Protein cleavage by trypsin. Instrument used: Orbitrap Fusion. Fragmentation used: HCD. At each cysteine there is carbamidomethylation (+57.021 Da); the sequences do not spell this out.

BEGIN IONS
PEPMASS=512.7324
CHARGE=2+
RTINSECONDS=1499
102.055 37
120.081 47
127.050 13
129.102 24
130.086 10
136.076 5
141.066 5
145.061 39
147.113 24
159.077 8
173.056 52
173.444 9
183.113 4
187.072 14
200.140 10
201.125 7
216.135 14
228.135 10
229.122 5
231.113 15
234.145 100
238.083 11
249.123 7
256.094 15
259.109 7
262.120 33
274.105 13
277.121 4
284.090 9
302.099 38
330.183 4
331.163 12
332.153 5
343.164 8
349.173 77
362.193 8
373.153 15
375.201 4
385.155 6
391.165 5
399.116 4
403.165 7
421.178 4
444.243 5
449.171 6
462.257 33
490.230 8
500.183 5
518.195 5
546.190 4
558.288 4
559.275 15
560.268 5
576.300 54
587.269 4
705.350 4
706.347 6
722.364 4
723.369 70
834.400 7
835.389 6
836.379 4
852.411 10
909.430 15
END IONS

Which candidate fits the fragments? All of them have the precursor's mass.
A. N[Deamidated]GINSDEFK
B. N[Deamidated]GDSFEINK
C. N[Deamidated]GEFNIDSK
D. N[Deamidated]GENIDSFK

C

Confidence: very high, 99%
Annotated peaks: 234.145 -> y2, 349.173 -> y3, 723.369 -> y6, 576.300 -> y5, 173.056 -> b2, 120.081 -> imm. F, 145.061 -> a2, 302.099 -> b3, 102.055 -> imm. E, 262.120 -> internal-FN, 462.257 -> y4, 129.102 -> y1-18, 147.113 -> y1, 909.430 -> y8, 373.153 -> internal-EFN-18, 559.275 -> y5-17, 216.135 -> y2-18, 187.072 -> internal-GE, 274.105 -> a3, 331.163 -> y3-18, 228.135 -> internal-NI, 200.140 -> internal-NI-28, 130.086 -> y1-17, 852.411 -> y7, 284.090 -> b3-18, 490.230 -> internal-FNID, 343.164 -> internal-NID, 159.077 -> internal-GE-28, 362.193 -> y6(2+), 249.123 -> internal-EF-28, 834.400 -> y7-18, 259.109 -> internal-EF-18, 449.171 -> b4, 835.389 -> y7-17, 706.347 -> y6-17, 444.243 -> y4-18, 391.165 -> internal-EFN, 375.201 -> internal-FNI, 558.288 -> y5-18, 277.121 -> internal-EF